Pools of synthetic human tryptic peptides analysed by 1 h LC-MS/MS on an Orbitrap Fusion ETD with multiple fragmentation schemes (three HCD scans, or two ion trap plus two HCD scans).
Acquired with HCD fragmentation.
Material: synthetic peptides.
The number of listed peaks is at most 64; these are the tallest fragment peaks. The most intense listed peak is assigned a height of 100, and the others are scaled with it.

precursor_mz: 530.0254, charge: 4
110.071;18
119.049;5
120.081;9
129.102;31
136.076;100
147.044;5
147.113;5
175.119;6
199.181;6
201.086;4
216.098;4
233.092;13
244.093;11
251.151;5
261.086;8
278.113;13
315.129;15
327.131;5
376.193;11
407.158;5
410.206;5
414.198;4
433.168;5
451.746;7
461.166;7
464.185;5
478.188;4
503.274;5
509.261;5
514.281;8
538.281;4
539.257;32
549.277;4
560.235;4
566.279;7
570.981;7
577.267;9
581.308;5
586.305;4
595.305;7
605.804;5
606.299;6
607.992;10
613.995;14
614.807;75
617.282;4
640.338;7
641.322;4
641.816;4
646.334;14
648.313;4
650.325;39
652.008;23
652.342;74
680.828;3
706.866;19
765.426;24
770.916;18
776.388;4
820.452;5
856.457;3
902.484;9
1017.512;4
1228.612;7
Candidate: YNEAVKLAPNDHLLYSNR
Confidence: 99%
Also possible: none
Formula: C94H145N27O29
Precursor mass error: +1.1 ppm
Intensity explained: 81%
Cleavages seen: 16 of 17
Precursor neutral mass: 2116.072 Da
Order not fixed by the main ion series: S16-N17
Peaks accounted for: {"imm Y": 136.076, "y10++": 614.807, "y5": 652.342, "y11++": 650.325, "y4": 539.257, "y6": 765.426, "y17+++": 652.008, "y12++": 706.866, "y13++": 770.916, "imm H": 110.071, "int. NEA": 315.129, "y16+++": 613.995, "b2": 278.113, "int. NE": 244.093, "y3": 376.193, "b5": 577.267, "y7": 902.484, "y13+++": 514.281, "b2-NH3": 261.086, "y7++": 451.746, "y10": 1228.612, "y9++": 566.279, "b4-NH3": 461.166, "y15+++": 570.981, "y1": 175.119, "y10-NH3++": 606.299, "b15+++": 581.308, "int. PND": 327.131, "y14++": 820.452, "y10-H2O++": 605.804, "y10+++": 410.206, "int. PNDH": 464.185, "b3": 407.158, "int. HL": 251.151, "y8++": 509.261, "b5-NH3": 560.235, "y11-NH3++": 641.816, "int. NEAV": 414.198, "b4": 478.188, "y11-H2O++": 641.322, "y8": 1017.512, "int. EA": 201.086, "int. NE-CO": 216.098}